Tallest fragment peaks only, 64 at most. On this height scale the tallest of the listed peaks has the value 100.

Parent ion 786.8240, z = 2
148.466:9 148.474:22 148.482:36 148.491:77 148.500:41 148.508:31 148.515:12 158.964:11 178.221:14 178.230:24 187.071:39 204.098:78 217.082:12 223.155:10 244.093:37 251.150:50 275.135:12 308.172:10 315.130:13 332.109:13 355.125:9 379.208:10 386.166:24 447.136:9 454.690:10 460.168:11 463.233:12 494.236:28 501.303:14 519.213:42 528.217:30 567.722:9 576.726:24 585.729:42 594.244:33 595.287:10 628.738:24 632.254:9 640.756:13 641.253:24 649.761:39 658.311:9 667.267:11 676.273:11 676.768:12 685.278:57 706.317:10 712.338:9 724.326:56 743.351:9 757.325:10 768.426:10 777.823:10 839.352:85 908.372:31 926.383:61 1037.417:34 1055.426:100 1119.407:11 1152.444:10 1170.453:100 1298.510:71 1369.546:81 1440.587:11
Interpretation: LHGADTEDSEDQAAN
Chance of being right: 99%
Also possible: none found
PTMs: none
Molecular formula: C61H93N19O30
Precursor mass error: -0.1 ppm
Protein: Myb-binding protein 1A (Mybbp1a, Q7TPV4)
Location: 948-962
Order not fixed by the main ion series: L1-H2
Ions assigned:
148.466 9 n/a
148.474 22 n/a
148.482 36 n/a
148.491 77 n/a
148.500 41 n/a
148.508 31 n/a
148.515 12 n/a
158.964 11 n/a
178.221 14 n/a
178.230 24 n/a
187.071 39 y2-NH3
204.098 78 y2
217.082 12 internal-DT
223.155 10 a2
244.093 37 internal-DQ
251.150 50 b2
275.135 12 y3
308.172 10 b3
315.130 13 internal-DQA
332.109 13 internal-EDS
355.125 9 n/a
379.208 10 b4
386.166 24 y4-NH3
447.136 9 internal-DSED
454.690 10 b9-H2O++
460.168 11 internal-SEDQ
463.233 12 n/a
494.236 28 b5
501.303 14 n/a
519.213 42 b10-H2O++
528.217 30 b10++
567.722 9 n/a
576.726 24 b11-H2O++
585.729 42 b11++
594.244 33 n/a
595.287 10 b6
628.738 24 n/a
632.254 9 n/a
640.756 13 b12-H2O++
641.253 24 b12-NH3++
649.761 39 b12++
658.311 9 n/a
667.267 11 n/a
676.273 11 b13-H2O++
676.768 12 b13-NH3++
685.278 57 b13++
706.317 10 b7-H2O
712.338 9 n/a
724.326 56 b7
743.351 9 n/a
757.325 10 n/a
768.426 10 n/a
777.823 10 parent-H2O++
839.352 85 b8
908.372 31 b9-H2O
926.383 61 b9
1037.417 34 b10-H2O
1055.426 100 b10
1119.407 11 n/a
1152.444 10 b11-H2O
1170.453 100 b11
1298.510 71 b12
1369.546 81 b13
1440.587 11 b14

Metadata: In terms of species, the sample is from Mus musculus. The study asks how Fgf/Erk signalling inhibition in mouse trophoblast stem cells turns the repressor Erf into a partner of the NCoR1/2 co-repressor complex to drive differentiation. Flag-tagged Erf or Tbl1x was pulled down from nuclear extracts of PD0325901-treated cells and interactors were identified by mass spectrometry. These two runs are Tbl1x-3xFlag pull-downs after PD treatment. Sample details: strain: TSGFP trophoblast stem cell line; material: trophoblast stem cells; genotype: Tbl1x-3xFlag overexpression; treatment: PD0325901; dose: 3 µM; extract: anti-FLAG co-immunoprecipitation of nuclear extract, on-bead digest; method: Orbitrap Fusion Lumos. The sample was digested using trypsin. Tandem mass spectra were obtained by HCD.